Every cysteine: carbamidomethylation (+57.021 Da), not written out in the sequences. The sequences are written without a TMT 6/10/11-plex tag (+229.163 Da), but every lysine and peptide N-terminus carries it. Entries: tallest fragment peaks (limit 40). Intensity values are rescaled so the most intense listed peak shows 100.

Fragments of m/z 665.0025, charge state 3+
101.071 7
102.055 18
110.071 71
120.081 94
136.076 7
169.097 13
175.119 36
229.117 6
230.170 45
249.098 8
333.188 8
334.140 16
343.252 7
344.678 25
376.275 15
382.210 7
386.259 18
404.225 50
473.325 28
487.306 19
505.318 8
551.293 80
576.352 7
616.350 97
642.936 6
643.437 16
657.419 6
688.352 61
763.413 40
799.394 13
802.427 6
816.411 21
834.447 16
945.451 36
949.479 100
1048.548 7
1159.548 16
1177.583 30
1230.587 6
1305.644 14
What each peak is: b7 at 949.479 | b4 at 616.350 | immonium F at 120.081 | y5 at 551.293 | immonium H at 110.071 | y6 at 688.352 | y4 at 404.225 | tag ion at 230.170 | b5 at 763.413 | y8 at 945.451 | y1 at 175.119 | b9 at 1177.583 | y6^2 at 344.678 | y7 at 816.411 | b3 at 487.306 | b2 at 386.259 | immonium E at 102.055 | int FAD at 334.140 | b6 at 834.447 | y10 at 1159.548 | b10 at 1305.644 | y7-17 at 799.394 | y3 at 333.188 | immonium Q at 101.071 | b8 at 1048.548 | int VE at 229.117 | y11 at 1230.587
Interpretation: GVTEFADVEQHFAASR
Match confidence: secure, 99%
PTMs: only the fixed ones
Molecular formula: C85[13C]4H134N23[15N]O28
Theoretical neutral mass: 1991.9904 Da
Precursor mass error: -2.4 ppm
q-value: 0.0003
Protein: Proline--tRNA ligase (proS, A0A5P6NCD0)
Protein positions: 436-451

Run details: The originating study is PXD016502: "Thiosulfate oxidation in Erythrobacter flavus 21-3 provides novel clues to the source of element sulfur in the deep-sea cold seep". The sample under study is from Qipengyuania flava. Sample details: strain: 21-3; genome: CP032228; material: cells; genotype: wild type; medium: 2216E marine broth in artificial seawater. Digestion: trypsin. Acquired on Q Exactive Plus with HCD.